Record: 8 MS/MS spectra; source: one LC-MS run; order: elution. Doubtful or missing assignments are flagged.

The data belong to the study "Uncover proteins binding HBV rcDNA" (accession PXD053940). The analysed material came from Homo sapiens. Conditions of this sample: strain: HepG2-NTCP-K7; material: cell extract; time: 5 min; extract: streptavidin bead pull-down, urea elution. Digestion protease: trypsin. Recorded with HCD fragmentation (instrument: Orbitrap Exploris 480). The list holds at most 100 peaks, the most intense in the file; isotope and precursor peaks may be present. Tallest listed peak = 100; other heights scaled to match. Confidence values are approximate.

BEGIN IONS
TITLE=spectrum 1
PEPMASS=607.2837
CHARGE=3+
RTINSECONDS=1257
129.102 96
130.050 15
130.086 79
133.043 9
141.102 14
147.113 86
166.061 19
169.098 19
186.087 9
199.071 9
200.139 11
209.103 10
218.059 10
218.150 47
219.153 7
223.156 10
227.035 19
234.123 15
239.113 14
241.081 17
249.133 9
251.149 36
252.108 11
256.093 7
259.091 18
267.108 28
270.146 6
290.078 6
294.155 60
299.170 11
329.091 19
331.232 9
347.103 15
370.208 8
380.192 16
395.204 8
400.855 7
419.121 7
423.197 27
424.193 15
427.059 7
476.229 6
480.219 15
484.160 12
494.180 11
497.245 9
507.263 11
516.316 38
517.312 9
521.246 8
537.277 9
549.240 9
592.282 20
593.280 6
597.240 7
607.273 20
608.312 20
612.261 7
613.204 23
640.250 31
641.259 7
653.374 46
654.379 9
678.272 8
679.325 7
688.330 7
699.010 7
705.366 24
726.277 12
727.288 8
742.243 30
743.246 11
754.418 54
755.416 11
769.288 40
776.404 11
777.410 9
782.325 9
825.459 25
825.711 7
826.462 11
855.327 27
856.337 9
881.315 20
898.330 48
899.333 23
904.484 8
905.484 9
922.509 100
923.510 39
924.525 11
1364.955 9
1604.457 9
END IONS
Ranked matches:
1. [+43.0058]-IHEGC[+57.0215]EEPATHNALAK: 55%
2. something else: 45%
Peaks accounted for: 129.102 [a1], 130.086 [y1-17], 133.043 [C(cam) immonium], 141.102 [internal-PA-28], 147.113 [y1], 169.098 [internal-PA], 186.087 [internal-NA], 200.139 [y2-18], 218.059 [internal-GC[+57.0215]], 218.150 [y2], 219.153 [y2 iso1], 239.113 [internal-TH], 241.081 [internal-EE-18], 252.108 [internal-HN], 259.091 [internal-EE], 267.108 [internal-HE], 270.146 [internal-PAT], 290.078 [internal-C[+57.0215]E], 294.155 [b2], 299.170 [internal-NAL], 329.091 [internal-EGC[+57.0215]-18], 331.232 [y3], 347.103 [internal-EGC[+57.0215]], 370.208 [internal-NALA], 395.204 [a3], 419.121 [internal-C[+57.0215]EE], 423.197 [b3], 424.193 [internal-ATHN], 480.219 [b4], 484.160 [internal-HEGC[+57.0215]], 516.316 [y5], 521.246 [internal-PATHN], 592.282 [internal-PATHNA], 640.250 [b5], 653.374 [y6], 654.379 [y6 iso1], 754.418 [y7], 755.416 [y7 iso1], 769.288 [b6], 825.459 [y8], 826.462 [y8 iso1], 898.330 [b7], 899.333 [b7 iso1], 904.484 [y9-18], 905.484 [y9-17], 922.509 [y9], 923.510 [y9 iso1]

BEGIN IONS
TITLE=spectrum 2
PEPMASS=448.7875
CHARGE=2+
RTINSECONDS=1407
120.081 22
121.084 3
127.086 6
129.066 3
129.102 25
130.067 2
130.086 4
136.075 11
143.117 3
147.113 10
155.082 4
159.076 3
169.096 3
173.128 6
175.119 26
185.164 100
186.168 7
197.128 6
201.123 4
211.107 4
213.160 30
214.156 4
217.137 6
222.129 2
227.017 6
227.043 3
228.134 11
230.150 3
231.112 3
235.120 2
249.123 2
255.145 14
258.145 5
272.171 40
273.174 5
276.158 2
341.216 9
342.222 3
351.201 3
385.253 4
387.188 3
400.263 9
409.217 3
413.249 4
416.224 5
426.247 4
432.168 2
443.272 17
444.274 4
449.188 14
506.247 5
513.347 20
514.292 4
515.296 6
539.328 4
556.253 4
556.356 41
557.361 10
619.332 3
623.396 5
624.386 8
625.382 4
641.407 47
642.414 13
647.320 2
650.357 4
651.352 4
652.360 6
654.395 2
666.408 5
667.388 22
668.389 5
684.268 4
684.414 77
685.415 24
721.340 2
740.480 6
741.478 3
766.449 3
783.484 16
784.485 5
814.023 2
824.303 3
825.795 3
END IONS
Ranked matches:
1. IVQLK[+43.0058]PR: 90%
Formula: C40H73N13O10
Peaks accounted for: 175.119 [y1], 185.164 [a2], 186.168 [a2 iso1], 213.160 [b2], 228.134 [internal-VQ], 255.145 [y2-17], 272.171 [y2], 273.174 [y2 iso1], 341.216 [b3], 342.222 [b3 iso1], 413.249 [internal-QLK[+43.0058]], 426.247 [y3-17], 443.272 [y3], 444.274 [y3 iso1], 539.328 [y4-17], 556.356 [y4], 557.361 [y4 iso1], 667.388 [y5-17], 668.389 [y5-17 iso1], 684.414 [y5], 685.415 [y5 iso1], 766.449 [y6-17], 783.484 [y6], 784.485 [y6 iso1]

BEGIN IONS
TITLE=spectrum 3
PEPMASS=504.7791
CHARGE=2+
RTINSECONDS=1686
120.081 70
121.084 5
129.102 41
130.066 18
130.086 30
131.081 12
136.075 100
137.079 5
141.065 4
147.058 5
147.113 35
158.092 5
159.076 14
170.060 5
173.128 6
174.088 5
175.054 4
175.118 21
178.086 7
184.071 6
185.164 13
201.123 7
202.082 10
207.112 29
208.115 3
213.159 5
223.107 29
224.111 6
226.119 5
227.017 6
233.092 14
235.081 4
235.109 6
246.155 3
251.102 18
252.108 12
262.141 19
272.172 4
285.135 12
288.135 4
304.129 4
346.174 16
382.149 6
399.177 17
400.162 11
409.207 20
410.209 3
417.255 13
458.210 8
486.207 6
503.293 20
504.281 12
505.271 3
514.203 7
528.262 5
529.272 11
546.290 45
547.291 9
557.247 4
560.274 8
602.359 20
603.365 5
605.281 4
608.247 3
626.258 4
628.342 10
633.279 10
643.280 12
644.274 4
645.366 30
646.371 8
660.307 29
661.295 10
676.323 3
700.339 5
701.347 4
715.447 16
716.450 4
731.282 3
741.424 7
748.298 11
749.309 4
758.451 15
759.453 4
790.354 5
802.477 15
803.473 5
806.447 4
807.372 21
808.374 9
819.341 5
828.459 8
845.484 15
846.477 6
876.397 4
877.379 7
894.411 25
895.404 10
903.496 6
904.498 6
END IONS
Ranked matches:
1. YSLVEAK[+43.0058]R: 90%
Formula: C44H73N13O14
Source protein: Desmoplakin (DSP, P15924)
Peaks accounted for: 136.075 [Y immonium], 137.079 [Y immonium iso1], 158.092 [y1-17], 175.118 [y1], 223.107 [a2], 224.111 [a2 iso1], 233.092 [b2-18], 251.102 [b2], 346.174 [b3-18], 409.207 [b7-17^2], 417.255 [y3], 529.272 [y4-17], 628.342 [y5-17], 645.366 [y5], 646.371 [y5 iso1], 741.424 [y6-17], 758.451 [y6], 759.453 [y6 iso1], 828.459 [y7-17], 845.484 [y7]

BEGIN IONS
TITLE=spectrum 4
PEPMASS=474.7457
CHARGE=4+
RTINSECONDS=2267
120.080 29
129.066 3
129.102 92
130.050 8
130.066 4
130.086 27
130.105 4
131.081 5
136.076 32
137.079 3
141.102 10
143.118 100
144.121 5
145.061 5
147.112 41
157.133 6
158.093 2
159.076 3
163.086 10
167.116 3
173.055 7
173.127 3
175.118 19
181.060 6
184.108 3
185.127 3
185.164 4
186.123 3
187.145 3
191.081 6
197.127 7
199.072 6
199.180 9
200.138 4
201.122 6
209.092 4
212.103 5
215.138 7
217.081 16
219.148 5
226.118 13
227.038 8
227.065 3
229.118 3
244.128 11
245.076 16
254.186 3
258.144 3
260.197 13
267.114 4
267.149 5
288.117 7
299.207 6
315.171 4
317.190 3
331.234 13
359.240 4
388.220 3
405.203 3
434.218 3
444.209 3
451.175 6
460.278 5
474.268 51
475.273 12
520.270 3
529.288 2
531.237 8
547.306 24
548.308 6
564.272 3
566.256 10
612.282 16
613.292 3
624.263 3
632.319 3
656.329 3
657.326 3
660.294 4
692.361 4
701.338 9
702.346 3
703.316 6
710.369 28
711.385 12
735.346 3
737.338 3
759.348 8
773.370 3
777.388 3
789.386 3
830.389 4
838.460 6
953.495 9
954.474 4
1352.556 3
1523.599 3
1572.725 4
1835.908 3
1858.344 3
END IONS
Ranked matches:
1. [+57.0215]-LKGTEDELDKYSEALK: 65%
2. LK[+57.0215]GTEDELDKYSEALK: 5%
3. something else: 30%
Peaks accounted for (best match): 129.102 [y1-18], 130.086 [y1-17], 136.076 [Y immonium], 137.079 [Y immonium iso1], 141.102 [b2-18^2], 143.118 [a1], 144.121 [a1 iso1], 147.112 [y1], 260.197 [y2], 288.117 [internal-GTE], 299.207 [b2], 331.234 [y3], 460.278 [y4], 547.306 [y5], 548.308 [y5 iso1], 692.361 [y6-18], 701.338 [b6], 702.346 [b6 iso1], 710.369 [y6], 830.389 [b7], 838.460 [y7], 953.495 [y8]

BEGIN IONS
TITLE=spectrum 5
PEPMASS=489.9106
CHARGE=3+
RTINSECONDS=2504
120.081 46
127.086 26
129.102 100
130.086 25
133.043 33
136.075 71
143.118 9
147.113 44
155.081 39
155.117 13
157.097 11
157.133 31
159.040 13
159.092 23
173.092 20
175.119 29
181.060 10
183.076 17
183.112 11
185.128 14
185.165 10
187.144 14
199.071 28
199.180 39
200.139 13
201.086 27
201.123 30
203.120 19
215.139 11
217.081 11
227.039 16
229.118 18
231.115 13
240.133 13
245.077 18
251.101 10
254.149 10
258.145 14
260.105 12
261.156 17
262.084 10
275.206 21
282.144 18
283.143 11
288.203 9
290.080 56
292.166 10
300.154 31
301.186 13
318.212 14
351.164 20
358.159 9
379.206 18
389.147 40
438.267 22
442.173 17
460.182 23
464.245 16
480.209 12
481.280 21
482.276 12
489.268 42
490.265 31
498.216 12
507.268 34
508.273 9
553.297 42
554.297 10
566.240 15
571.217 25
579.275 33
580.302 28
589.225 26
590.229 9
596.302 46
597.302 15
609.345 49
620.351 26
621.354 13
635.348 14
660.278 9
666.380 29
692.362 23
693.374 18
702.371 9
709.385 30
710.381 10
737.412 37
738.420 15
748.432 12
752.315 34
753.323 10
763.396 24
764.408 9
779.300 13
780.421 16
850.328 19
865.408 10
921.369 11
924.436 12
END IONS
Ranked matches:
1. EAVC[+57.0215]EVALDYK[+43.0058]K: 90%
Formula: C63H102N16O22S
Source protein: Spectrin beta chain, non-erythrocytic 1 (SPTBN1, Q01082)
Peaks accounted for: 129.102 [y1-18], 130.086 [y1-17], 133.043 [C(cam) immonium], 136.075 [Y immonium], 147.113 [y1], 173.092 [a2], 183.076 [b2-18], 201.086 [b2], 282.144 [b3-18], 300.154 [b3], 301.186 [y2-17], 318.212 [y2], 389.147 [internal-VC[+57.0215]E], 442.173 [b4-18], 460.182 [b4], 464.245 [y3-17], 481.280 [y3], 571.217 [b5-18], 579.275 [y4-17], 589.225 [b5], 590.229 [b5 iso1], 596.302 [y4], 597.302 [y4 iso1], 692.362 [y5-17], 709.385 [y5], 763.396 [y6-17], 780.421 [y6]

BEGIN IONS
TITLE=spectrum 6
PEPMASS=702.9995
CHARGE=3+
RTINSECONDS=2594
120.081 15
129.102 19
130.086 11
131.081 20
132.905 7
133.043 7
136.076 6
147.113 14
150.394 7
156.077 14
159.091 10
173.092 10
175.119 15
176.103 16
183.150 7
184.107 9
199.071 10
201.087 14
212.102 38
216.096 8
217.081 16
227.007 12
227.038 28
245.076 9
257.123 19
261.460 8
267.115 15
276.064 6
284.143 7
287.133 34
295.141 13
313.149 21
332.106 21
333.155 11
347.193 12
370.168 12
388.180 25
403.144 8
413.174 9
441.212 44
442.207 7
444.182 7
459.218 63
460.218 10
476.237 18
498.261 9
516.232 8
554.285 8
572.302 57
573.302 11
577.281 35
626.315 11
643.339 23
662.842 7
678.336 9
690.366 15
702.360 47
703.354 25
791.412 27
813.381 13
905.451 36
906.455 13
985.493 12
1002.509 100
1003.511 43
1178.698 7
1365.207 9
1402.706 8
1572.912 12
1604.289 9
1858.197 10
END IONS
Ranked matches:
1. [+57.0215]-TQTAIASEDMPNTLTEAEK: 75%
2. something else: 25%
Peaks accounted for: 129.102 [y1-18], 130.086 [y1-17], 131.081 [a1], 147.113 [y1], 173.092 [internal-TA], 184.107 [internal-PN-28], 199.071 [internal-SE-18], 201.087 [internal-EA], 212.102 [internal-PN], 216.096 [internal-NT], 217.081 [internal-SE], 245.076 [internal-ED], 287.133 [b2], 295.141 [internal-PNT-18], 313.149 [internal-PNT], 332.106 [internal-SED], 347.193 [y3], 370.168 [b3-18], 388.180 [b3], 403.144 [internal-ASED], 441.212 [b4-18], 459.218 [b4], 460.218 [b4 iso1], 476.237 [y4], 554.285 [b5-18], 572.302 [b5], 573.302 [b5 iso1], 577.281 [y5], 626.315 [b6-17], 643.339 [b6], 690.366 [y6], 791.412 [y7], 905.451 [y8], 906.455 [y8 iso1], 985.493 [y9-17], 1002.509 [y9], 1003.511 [y9 iso1]

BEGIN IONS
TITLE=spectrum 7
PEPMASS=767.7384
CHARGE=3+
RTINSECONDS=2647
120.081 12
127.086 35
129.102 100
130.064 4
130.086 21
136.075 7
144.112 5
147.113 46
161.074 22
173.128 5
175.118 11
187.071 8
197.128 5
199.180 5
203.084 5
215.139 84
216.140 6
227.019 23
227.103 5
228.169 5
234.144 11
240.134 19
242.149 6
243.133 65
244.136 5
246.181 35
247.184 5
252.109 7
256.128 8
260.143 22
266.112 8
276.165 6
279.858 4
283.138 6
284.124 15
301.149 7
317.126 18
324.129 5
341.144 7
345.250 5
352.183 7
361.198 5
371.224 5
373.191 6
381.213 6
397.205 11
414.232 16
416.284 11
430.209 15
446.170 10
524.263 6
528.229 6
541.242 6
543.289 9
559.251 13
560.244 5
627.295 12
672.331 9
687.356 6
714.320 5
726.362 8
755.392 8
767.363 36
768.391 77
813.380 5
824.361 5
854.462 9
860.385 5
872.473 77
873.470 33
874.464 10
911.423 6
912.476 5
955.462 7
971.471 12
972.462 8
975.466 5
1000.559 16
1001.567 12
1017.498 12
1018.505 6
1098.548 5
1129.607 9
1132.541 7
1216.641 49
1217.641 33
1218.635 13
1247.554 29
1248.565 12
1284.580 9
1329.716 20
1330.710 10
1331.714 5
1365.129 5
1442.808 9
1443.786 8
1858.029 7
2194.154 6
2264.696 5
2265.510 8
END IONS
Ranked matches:
1. IEK[+43.0058]EGMQLISEKPETEAVVK: 80%
2. [+43.0058]-IEKEGMQLISEKPETEAVVK: 5%
Source protein: Spectrin beta chain, non-erythrocytic 1 (SPTBN1, Q01082)
Peaks accounted for (best match): 129.102 [y1-18], 130.086 [y1-17], 147.113 [y1], 173.128 [y3^2], 187.071 [internal-EG], 215.139 [a2], 216.140 [a2 iso1], 227.103 [internal-PE], 228.169 [y2-18], 242.149 [internal-QL], 243.133 [b2], 244.136 [b2 iso1], 246.181 [y2], 247.184 [y2 iso1], 283.138 [internal-EK[+43.0058]-18], 301.149 [internal-EK[+43.0058]], 317.126 [internal-GMQ], 345.250 [y3], 373.191 [internal-MQL], 397.205 [b3-17], 414.232 [b3], 416.284 [y4], 430.209 [b7^2], 446.170 [internal-EGMQ], 528.229 [internal-PETEA], 543.289 [b9^2], 627.295 [internal-PETEAV], 714.320 [b6-17], 755.392 [b13-17^2], 854.462 [y8-18], 872.473 [y8], 873.470 [y8 iso1], 955.462 [b8-17], 1000.559 [y9], 1001.567 [y9 iso1], 1129.607 [y10], 1216.641 [y11], 1217.641 [y11 iso1], 1218.635 [y11 iso2], 1329.716 [y12], 1330.710 [y12 iso1], 1331.714 [y12 iso2], 1442.808 [y13]

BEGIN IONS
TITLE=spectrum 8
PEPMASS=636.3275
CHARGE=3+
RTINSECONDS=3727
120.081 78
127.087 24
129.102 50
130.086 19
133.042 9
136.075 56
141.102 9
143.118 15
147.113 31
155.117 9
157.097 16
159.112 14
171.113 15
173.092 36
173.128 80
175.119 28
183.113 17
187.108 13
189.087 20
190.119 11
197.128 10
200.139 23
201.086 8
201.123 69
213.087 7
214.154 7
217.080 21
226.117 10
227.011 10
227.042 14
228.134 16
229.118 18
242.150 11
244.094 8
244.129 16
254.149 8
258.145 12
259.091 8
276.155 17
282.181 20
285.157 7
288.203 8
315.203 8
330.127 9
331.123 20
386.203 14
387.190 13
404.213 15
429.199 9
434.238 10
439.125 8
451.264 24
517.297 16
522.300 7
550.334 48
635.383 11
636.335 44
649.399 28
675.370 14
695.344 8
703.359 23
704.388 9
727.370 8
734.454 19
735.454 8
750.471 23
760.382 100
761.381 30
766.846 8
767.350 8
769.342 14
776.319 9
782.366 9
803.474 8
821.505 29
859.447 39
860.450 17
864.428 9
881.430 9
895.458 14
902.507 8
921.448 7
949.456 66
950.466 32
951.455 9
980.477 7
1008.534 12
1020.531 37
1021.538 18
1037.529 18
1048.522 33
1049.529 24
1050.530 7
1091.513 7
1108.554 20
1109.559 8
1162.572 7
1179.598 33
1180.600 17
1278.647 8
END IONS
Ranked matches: no reliable match